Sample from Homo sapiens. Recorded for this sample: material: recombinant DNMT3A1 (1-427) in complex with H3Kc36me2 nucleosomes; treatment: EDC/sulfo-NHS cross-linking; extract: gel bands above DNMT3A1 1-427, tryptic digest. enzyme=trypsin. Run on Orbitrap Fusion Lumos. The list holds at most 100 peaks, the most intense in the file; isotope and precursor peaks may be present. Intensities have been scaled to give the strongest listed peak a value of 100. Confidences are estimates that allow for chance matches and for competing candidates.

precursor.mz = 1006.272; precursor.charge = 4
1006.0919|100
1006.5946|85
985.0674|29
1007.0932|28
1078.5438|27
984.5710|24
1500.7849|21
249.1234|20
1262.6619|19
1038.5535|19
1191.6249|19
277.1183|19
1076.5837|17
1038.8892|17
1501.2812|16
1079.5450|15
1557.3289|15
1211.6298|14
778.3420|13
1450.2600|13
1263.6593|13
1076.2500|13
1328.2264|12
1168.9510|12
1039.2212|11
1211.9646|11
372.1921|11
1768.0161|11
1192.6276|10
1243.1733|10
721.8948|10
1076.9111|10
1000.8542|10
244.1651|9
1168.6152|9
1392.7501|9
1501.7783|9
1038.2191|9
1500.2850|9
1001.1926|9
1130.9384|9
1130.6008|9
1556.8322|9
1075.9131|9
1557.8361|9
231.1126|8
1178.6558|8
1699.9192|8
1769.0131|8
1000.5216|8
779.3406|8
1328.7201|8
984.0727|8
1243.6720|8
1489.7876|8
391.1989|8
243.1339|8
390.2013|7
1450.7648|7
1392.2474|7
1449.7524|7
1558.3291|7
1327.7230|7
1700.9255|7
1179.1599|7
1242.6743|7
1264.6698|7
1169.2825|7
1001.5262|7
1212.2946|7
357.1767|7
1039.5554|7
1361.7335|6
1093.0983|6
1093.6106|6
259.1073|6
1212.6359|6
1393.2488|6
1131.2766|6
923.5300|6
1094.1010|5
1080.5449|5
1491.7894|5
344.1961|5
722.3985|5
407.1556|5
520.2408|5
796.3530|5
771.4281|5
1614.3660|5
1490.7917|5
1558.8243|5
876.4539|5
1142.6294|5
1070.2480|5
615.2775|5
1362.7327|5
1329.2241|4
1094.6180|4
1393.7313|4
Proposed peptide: none found
Observed mass: 4021.059 Da